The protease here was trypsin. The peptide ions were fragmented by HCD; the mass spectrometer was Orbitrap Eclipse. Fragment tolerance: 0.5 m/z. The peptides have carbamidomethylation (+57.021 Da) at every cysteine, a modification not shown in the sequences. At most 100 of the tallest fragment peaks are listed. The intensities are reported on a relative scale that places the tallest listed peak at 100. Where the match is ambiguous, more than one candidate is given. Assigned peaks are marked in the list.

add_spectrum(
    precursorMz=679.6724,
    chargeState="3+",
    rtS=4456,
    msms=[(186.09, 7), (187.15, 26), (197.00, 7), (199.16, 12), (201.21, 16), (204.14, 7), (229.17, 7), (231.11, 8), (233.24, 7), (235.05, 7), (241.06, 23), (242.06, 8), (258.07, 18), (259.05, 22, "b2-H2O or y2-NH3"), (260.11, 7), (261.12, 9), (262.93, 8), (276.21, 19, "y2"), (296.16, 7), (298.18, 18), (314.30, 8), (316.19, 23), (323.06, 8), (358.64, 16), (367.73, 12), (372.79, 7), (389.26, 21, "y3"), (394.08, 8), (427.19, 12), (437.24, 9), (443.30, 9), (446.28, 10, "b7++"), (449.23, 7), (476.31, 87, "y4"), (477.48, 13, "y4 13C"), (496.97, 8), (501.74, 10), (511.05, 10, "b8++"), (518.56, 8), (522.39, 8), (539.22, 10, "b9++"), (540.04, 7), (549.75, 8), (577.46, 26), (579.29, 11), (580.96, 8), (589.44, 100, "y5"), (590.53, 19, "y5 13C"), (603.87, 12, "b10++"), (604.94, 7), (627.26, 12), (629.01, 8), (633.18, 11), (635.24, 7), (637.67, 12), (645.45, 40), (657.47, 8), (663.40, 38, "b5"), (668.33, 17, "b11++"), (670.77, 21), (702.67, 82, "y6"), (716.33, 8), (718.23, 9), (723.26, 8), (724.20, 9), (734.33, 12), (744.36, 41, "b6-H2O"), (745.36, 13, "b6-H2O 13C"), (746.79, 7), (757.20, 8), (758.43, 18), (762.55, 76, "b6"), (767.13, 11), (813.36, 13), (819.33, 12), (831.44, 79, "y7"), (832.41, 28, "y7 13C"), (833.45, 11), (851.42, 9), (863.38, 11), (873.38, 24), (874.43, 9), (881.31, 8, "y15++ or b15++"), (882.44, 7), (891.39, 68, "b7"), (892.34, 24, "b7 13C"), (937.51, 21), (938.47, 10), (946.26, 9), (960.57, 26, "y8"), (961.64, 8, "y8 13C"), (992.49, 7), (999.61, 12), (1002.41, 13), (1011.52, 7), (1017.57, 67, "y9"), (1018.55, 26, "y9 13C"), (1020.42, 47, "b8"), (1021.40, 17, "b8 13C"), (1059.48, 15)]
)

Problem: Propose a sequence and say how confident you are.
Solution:
* EFRETVEEGEEIISLEK (confidence 0.99)

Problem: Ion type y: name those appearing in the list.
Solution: y2, y3, y4, y5, y6, y7, y8 and y9.